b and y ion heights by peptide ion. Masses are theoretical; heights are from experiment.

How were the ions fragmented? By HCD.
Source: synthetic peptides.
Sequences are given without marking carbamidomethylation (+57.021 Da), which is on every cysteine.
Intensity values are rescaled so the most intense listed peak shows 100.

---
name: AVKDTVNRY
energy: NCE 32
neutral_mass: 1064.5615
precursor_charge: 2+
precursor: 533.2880
mz: [171.113, 182.081, 258.145, 338.182, 414.235, 442.751, 448.235, 452.225, 497.769, 515.282, 551.294, 652.341, 767.368, 895.463, 994.532]
intensity: [8, 2, 1, 2, 8, 1, 69, 9, 8, 1, 11, 46, 100, 51, 1]
ann: ["b2+", "y1+", "b5++", "y2+", "b4+", "b8++", "y7++", "y3+", "y8++", "b5+", "y4+", "y5+", "y6+", "y7+", "y8+"]

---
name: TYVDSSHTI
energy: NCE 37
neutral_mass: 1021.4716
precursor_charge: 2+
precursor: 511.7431
mz: [132.102, 233.150, 265.118, 370.208, 544.273, 659.299, 758.368]
intensity: [50, 14, 100, 62, 31, 55, 59]
ann: ["y1+", "y2+", "b2+", "y3+", "y5+", "y6+", "y7+"]

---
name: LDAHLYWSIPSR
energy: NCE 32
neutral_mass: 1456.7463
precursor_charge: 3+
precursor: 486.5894
mz: [175.119, 180.106, 229.118, 262.151, 359.204, 437.214, 472.288, 550.298, 559.320, 672.838, 713.362, 745.399, 899.441, 908.462, 986.473, 1021.547]
intensity: [17, 16, 2, 6, 100, 14, 10, 18, 24, 3, 13, 6, 2, 5, 10, 5]
ann: ["y1+", "y3++", "b2+", "y2+", "y3+", "b4+", "y4+", "b5+", "y5+", "y11++", "b6+", "y6+", "b7+", "y7+", "b8+", "y8+"]

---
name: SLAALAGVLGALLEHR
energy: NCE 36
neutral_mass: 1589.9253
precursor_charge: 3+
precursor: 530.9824
mz: [175.119, 201.123, 272.160, 277.656, 312.178, 334.198, 343.198, 369.716, 398.227, 441.220, 454.769, 504.303, 532.814, 554.305, 568.333, 584.340, 624.875, 660.393, 667.389, 695.912, 738.426, 795.447, 908.531, 1007.600, 1064.621, 1135.658, 1248.742]
intensity: [16, 47, 27, 1, 28, 2, 8, 2, 7, 13, 10, 1, 4, 22, 5, 1, 2, 1, 21, 1, 18, 100, 77, 7, 30, 16, 1]
ann: ["y1+", "b2+", "b3+", "y4++", "y2+", "y5++", "b4+", "y6++", "y7++", "y3+", "y8++", "y9++", "y10++", "y4+", "y11++", "b7+", "y12++", "y13++", "y5+", "y14++", "y6+", "y7+", "y8+", "y9+", "y10+", "y11+", "y12+"]

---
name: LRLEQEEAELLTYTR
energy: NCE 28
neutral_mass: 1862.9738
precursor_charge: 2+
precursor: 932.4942
mz: [175.119, 270.192, 276.167, 383.277, 439.230, 512.319, 540.278, 549.775, 606.317, 640.378, 653.362, 713.383, 766.446, 769.420, 845.438, 875.952, 895.488, 898.463, 966.525, 969.500, 1095.568, 1098.543, 1211.627, 1224.611, 1324.711, 1352.669, 1425.758, 1588.822, 1594.796]
intensity: [96, 35, 19, 7, 22, 94, 44, 26, 25, 14, 26, 91, 92, 42, 13, 16, 29, 69, 100, 15, 64, 92, 45, 35, 51, 73, 27, 18, 59]
ann: ["y1+", "b2+", "y2+", "b3+", "y3+", "b4+", "y4+", "b9++", "b10++", "b5+", "y5+", "b12++", "y6+", "b6+", "b14++", "y14++", "y7+", "b7+", "y8+", "b8+", "y9+", "b9+", "b10+", "y10+", "b11+", "y11+", "b12+", "b13+", "y13+"]

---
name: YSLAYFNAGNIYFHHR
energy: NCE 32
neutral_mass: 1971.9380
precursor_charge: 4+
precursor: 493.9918
mz: [175.119, 225.122, 251.103, 298.656, 312.178, 364.187, 372.190, 380.188, 435.224, 436.730, 449.237, 493.751, 522.262, 557.781, 596.305, 598.287, 614.802, 688.336, 759.369, 769.868, 872.453, 986.495, 1043.517]
intensity: [31, 4, 13, 8, 41, 24, 2, 34, 31, 22, 47, 22, 62, 40, 61, 19, 32, 9, 100, 3, 24, 4, 15]
ann: ["y1+", "y3++", "b2+", "y4++", "y2+", "b3+", "y9+++", "y5++", "b4+", "y6++", "y3+", "y7++", "y8++", "y9++", "y4+", "b5+", "y10++", "y11++", "y5+", "y12++", "y6+", "y7+", "y8+"]

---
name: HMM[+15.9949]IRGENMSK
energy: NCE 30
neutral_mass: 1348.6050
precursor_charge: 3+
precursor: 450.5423
mz: [147.113, 234.145, 269.107, 436.199, 479.228, 493.221, 541.260, 558.741, 602.257, 606.780, 665.292, 871.391, 985.434]
intensity: [45, 30, 32, 9, 15, 100, 15, 35, 20, 38, 5, 5, 9]
ann: ["y1+", "y2+", "b2+", "b7++", "y4+", "b8++", "y9++", "b9++", "b10++", "y10++", "y6+", "b7+", "b8+"]

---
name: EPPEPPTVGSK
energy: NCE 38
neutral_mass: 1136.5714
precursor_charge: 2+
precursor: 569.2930
mz: [147.113, 227.103, 234.145, 291.166, 294.671, 324.155, 343.198, 390.235, 456.245, 491.282, 504.772, 588.335, 685.388, 814.430, 911.483]
intensity: [4, 28, 2, 8, 2, 4, 12, 6, 2, 4, 3, 22, 100, 2, 12]
ann: ["y1+", "b2+", "y2+", "y3+", "y6++", "b3+", "y7++", "y4+", "y9++", "y5+", "y10++", "y6+", "y7+", "y8+", "y9+"]

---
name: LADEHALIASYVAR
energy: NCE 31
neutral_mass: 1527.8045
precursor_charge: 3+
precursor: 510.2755
mz: [175.119, 185.128, 246.156, 254.648, 283.632, 300.155, 319.151, 345.224, 432.235, 508.288, 550.814, 566.257, 595.320, 615.336, 637.294, 666.357, 672.849, 708.367, 750.378, 779.441, 863.462, 892.525, 963.562]
intensity: [19, 35, 16, 8, 6, 6, 8, 46, 8, 47, 20, 21, 95, 18, 48, 100, 36, 76, 71, 43, 29, 22, 16]
ann: ["y1+", "b2+", "y2+", "y4++", "b5++", "b3+", "b6++", "y3+", "b8++", "y4+", "y10++", "b5+", "y5+", "y11++", "b6+", "y6+", "y12++", "y13++", "b7+", "y7+", "b8+", "y8+", "y9+"]